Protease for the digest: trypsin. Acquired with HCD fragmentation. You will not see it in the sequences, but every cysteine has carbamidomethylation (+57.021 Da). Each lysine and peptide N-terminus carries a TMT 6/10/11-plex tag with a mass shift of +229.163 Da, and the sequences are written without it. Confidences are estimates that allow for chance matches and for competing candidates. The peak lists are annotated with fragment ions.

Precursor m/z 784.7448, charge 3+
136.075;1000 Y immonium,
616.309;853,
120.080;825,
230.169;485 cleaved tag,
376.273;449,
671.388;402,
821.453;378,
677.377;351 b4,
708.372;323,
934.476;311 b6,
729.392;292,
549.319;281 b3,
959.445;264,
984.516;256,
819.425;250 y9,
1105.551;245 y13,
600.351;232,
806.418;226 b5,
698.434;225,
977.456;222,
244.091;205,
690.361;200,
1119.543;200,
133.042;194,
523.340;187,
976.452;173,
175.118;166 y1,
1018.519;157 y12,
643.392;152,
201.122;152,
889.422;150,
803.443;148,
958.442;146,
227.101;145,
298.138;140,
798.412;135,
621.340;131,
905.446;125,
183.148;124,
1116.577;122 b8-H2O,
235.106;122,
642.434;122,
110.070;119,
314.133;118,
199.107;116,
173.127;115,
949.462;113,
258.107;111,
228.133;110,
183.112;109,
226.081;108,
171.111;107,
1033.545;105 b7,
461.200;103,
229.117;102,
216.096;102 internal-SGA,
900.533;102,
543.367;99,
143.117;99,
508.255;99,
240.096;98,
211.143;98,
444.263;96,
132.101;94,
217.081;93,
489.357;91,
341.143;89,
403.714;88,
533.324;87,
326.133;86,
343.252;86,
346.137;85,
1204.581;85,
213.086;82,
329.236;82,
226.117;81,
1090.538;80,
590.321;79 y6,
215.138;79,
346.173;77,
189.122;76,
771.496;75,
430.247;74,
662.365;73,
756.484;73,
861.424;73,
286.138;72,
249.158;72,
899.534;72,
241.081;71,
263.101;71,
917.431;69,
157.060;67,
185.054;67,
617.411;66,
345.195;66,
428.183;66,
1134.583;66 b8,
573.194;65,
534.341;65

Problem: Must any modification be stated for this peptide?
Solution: No modification to report.

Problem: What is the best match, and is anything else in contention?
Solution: YGVQEQVTISGAAGTAASVSAR - 0.99

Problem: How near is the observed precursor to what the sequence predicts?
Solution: With a calculated m/z of 784.7501, the error comes to -6.7 ppm.